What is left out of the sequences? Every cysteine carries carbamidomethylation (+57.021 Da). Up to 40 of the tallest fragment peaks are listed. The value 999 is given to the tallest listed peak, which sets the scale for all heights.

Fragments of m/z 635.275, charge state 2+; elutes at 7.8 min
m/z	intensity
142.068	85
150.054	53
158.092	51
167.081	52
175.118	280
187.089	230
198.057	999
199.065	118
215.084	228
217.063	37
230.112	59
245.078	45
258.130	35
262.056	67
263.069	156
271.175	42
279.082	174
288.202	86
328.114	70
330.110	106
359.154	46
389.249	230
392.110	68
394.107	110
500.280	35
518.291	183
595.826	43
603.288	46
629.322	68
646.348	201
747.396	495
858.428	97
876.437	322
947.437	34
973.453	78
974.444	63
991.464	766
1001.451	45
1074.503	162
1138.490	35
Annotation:
- 991.46: y8
- 747.40: y6
- 876.44: y7
- 175.12: y1
- 389.25: y3
- 215.08: b2-CH4SO
- 646.35: y5
- 518.29: y4
- 279.08: b2
- 1074.50: y9-CH4SO
- 263.07: internal M(ox)D
- 394.11: b3
- 330.11: b3-CH4SO
- 858.43: y7-H2O
- 288.20: y2
- 973.45: y8-H2O
- 392.11: internal M(ox)DE
- 629.32: y5-NH3
- 974.44: y8-NH3
- 230.11: internal TQ
- 158.09: y1-NH3
- 359.15: internal ETQ
- 245.08: internal DE
- 271.18: y2-NH3
- 500.28: y4-H2O
- 1138.49: y9
Match: MM(ox)DETQETLR (probable, 95%)
Mods: oxidation on M2
Elemental formula: C49H84N14O21S2
Theoretical neutral mass: 1268.5377 Da
Bond coverage: 9 of 9
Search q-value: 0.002
Order not shown by the fragments: none

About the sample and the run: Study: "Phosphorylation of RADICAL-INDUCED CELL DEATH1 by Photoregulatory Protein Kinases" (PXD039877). Origin (species): Arabidopsis thaliana. Conditions of this sample: material: recombinant GST-RCD1 protein; treatment: in vitro kinase assay with GST-PPK2; extract: TiO2 phosphopeptide enrichment. For digestion, trypsin was used. Measured on Q Exactive HF (HCD).